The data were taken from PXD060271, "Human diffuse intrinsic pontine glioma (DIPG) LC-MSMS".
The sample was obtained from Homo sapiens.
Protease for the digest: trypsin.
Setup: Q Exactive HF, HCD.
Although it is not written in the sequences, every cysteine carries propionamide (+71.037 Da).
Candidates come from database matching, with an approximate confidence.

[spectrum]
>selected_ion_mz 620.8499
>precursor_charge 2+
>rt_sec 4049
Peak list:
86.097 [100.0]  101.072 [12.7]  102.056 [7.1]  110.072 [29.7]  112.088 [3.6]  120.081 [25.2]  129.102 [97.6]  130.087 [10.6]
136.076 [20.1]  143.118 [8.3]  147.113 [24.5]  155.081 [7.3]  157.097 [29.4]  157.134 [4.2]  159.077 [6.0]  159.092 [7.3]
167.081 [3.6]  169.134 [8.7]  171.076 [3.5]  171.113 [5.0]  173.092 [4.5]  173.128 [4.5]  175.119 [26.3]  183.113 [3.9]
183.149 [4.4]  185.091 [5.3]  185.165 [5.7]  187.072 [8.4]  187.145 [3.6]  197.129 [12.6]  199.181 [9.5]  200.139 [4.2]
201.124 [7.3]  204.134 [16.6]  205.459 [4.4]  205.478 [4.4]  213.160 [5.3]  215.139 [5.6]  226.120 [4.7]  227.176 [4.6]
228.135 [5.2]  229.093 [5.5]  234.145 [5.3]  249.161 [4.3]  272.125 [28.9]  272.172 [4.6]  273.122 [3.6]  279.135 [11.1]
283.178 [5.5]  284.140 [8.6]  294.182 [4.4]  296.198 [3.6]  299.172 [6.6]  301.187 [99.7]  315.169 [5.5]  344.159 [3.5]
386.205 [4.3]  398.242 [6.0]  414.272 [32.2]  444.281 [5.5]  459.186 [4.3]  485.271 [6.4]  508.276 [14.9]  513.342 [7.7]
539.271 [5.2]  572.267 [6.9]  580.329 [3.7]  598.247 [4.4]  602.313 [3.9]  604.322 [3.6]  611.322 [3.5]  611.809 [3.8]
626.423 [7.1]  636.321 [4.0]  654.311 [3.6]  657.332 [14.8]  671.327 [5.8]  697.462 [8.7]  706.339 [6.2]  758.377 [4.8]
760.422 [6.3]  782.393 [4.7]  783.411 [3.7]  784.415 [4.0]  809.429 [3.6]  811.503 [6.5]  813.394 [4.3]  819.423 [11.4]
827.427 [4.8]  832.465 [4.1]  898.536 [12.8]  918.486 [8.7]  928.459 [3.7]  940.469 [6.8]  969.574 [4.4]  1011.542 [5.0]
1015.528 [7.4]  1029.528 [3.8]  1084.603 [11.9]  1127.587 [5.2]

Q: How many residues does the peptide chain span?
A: Peptide length = 13 residues.

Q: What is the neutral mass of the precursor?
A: It comes to 1239.685 Da, via (m/z − 1.00728) × 2.

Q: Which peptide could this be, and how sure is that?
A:
* GVDASNALVLPGK | very strong, 99%

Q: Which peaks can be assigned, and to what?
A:
m/z 147.11: y1 +K
m/z 204.13: y2 +G
m/z 301.19: y3 +P
m/z 414.27: y4 +L
m/z 513.34: y5 +V
m/z 626.42: y6 +L
m/z 697.46: y7 +A
m/z 811.50: y8 +N
m/z 898.54: y9 +S
m/z 969.57: y10 +A
m/z 1084.60: y11 +D
m/z 157.10: b2 +GV
m/z 272.13: b3 +D
m/z 827.43: b9
m/z 130.09: y1-NH3
m/z 283.18: y3-H2O
m/z 598.25: b7-NH3
m/z 129.10: a2
m/z 155.08: int PG
m/z 159.08: int AS
m/z 185.17: int LV-CO
m/z 187.07: int DA
m/z 213.16: int LV
m/z 299.17: int NAL
m/z 344.16: int ASNA
m/z 386.21: int SNAL
m/z 398.24: int NALV
m/z 86.10: immonium L/I

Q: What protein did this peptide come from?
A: Probable ATP-dependent RNA helicase DHX37 (DHX37, Q8IY37), residues 42 to 54.

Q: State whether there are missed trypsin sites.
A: None present.

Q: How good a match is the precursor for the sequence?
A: The calculated m/z equals 620.8484; accordingly, the error equals +2.4 ppm.

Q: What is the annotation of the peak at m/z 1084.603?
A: At m/z 1084.603 the ion is y11, which denotes the last 11 residues (DASNALVLPGK), charge 1+.